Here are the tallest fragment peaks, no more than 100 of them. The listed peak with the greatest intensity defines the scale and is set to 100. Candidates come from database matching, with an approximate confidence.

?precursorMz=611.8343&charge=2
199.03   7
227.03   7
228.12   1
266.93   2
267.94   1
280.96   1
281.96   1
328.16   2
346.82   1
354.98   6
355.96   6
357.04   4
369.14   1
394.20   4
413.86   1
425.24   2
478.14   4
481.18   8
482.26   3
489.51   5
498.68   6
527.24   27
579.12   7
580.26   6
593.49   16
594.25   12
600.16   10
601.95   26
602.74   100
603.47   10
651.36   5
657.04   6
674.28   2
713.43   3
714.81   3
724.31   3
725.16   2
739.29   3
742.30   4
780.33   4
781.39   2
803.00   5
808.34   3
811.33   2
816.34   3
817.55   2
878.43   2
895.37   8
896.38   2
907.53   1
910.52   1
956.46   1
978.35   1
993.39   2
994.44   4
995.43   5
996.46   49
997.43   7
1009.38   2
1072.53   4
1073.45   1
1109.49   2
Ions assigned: y3 at 394.20; y4 at 481.18; y6 at 651.36; y7 at 780.33; y8 at 895.37; y9 at 996.46; y9²⁺ at 498.68; b2 at 227.03; b3 at 328.16; b7 at 742.30; b10 at 1072.53; b7-H2O at 724.31; b8-H2O at 811.33; a2 at 199.03; prec-H2O²⁺ at 602.74; prec-NH3²⁺ at 603.47; y4 isotope at 482.26; y7 isotope at 781.39; y8 isotope at 896.38; y9 isotope at 997.43; b10 isotope at 1073.45
Candidate sequences:
1. ILTDEAVSGWK(+4.03) (confidence 0.99)
Modified residues: a SILAC label on K11 | Monoisotopic mass: 1221.6543 Da | Precursor mass error: -0.2 ppm | Explained intensity: 55% | Bond coverage: 7 of 10 | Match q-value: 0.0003 | Protein match: Ubiquitin carboxyl-terminal hydrolase 9X (USP9X, Q93008) | Location: 131-141 | Organism: Homo sapiens | Residues the ladder does not order: A6-V7, G9-W10

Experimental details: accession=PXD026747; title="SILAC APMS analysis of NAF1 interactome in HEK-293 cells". Sample species: Homo sapiens. Conditions of this sample: strain: Flp-In T-REx 293; material: cells; time: 3 h induction. Proteins were digested with trypsin. The instrument in this experiment was LTQ Orbitrap Elite. Low-resolution MS/MS; allow 0.5 m/z on fragment masses.